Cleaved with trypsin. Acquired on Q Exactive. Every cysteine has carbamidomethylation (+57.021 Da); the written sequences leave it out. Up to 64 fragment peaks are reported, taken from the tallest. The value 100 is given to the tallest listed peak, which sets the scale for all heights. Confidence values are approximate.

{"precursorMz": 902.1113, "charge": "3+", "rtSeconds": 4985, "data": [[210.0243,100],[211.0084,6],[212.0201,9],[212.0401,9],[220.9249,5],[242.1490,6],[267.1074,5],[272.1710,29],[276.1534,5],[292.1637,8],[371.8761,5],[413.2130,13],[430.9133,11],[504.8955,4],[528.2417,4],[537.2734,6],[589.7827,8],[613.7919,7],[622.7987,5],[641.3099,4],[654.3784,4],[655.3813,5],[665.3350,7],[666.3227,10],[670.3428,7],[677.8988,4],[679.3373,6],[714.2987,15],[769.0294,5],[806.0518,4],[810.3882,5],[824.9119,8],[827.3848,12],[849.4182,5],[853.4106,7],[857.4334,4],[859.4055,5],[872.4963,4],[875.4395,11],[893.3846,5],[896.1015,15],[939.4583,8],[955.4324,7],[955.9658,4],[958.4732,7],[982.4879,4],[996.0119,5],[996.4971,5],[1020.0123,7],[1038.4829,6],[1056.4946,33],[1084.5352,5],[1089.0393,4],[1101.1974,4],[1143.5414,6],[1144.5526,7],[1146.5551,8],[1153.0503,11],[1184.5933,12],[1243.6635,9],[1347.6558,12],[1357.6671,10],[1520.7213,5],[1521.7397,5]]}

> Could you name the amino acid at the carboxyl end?
Lysine [K].

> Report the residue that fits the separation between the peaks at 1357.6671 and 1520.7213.
The spacing of 163.0542 matches tyrosine (Y), whose residue mass is 163.0633.

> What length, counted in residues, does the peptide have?
It has 23 residues.

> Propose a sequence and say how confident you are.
{"SALQHEKEGYTIYKTQLGEDHEK": 0.99}

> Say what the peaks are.
m/z 1056.4946: y9
m/z 896.1015: precursor-H2O+++
m/z 714.2987: y6
m/z 413.2130: y3
m/z 1347.6558: y11
m/z 827.3848: y7
m/z 1184.5933: y10
m/z 875.4395: b15++
m/z 1153.0503: y19++
m/z 1357.6671: b12
m/z 666.3227: b6
m/z 824.9119: b14++
m/z 1146.5551: b20++
m/z 939.4583: b16++
m/z 292.1637: internal-YK
m/z 955.4324: y8
m/z 613.7919: b11-H2O++
m/z 670.3428: b12-H2O++
m/z 1020.0123: y17++
m/z 665.3350: y11-H2O++
m/z 1144.5526: y19-NH3++
m/z 242.1490: internal-LQ
m/z 1038.4829: y9-H2O
m/z 679.3373: b12++
m/z 1143.5414: b10
m/z 537.2734: b5
m/z 267.1074: internal-HE
m/z 996.0119: b17++
m/z 1084.5352: y18++
m/z 622.7987: b11++
m/z 849.4182: y21+++
m/z 276.1534: y2
m/z 1520.7213: b13
m/z 955.9658: y16++
m/z 528.2417: y4
m/z 1089.0393: b19++